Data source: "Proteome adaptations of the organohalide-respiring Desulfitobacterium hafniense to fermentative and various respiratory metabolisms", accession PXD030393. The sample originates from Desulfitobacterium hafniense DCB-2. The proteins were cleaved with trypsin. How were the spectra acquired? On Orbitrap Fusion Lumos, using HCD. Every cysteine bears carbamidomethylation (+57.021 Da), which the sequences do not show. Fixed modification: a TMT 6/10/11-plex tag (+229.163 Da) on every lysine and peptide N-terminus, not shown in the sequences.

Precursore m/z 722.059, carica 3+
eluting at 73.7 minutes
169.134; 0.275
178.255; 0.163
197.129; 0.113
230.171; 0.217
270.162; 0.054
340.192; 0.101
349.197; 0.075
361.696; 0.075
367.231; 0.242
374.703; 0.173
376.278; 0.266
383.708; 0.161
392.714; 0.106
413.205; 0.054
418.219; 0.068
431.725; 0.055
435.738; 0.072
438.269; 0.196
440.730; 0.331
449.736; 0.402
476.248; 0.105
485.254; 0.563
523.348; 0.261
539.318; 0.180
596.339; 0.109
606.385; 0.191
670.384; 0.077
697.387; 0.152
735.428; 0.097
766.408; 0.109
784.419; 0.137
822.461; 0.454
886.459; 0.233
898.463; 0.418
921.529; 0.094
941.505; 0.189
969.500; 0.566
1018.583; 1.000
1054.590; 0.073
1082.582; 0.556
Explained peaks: y(1) = 376.278, y(2) = 523.348, y(3) = 670.384, y(5) = 886.459, b(1) = 367.231, b(2) = 438.269, b(3) = 539.318, b(3)(2+) = 270.162, b(4) = 596.339, b(5) = 697.387, b(5)(2+) = 349.197, b(6) = 784.419, b(6)(2+) = 392.714, b(7) = 898.463, b(7)(2+) = 449.736, b(8) = 969.500, b(8)(2+) = 485.254, b(9) = 1082.582, y(3)-64 = 606.385, y(4)-64 = 735.428, y(5)-64 = 822.461, y(6)-64 = 921.529, y(7)-64 = 1018.583, b(5)-18(2+) = 340.192, b(6)-18 = 766.408, b(6)-18(2+) = 383.708, b(7)-18(2+) = 440.730, b(8)-18(2+) = 476.248, a(8) = 941.505, a(9) = 1054.590, internal PV-28 = 169.134, internal PV = 197.129, internal PVSE = 413.205, intact tag = 230.171
Rank 1: HATGTSNAIPVSEM(+15.99)FK
Assignment confidence: near certain
Modified residues: oxidation on M14
Elemental formula: C89[13C]8H156N22[15N]2O29S
Monoisotopic mass: 2163.1400 Da
Taxon: Desulfitobacterium hafniense
Order taken from the database: P10-V11, S12-E13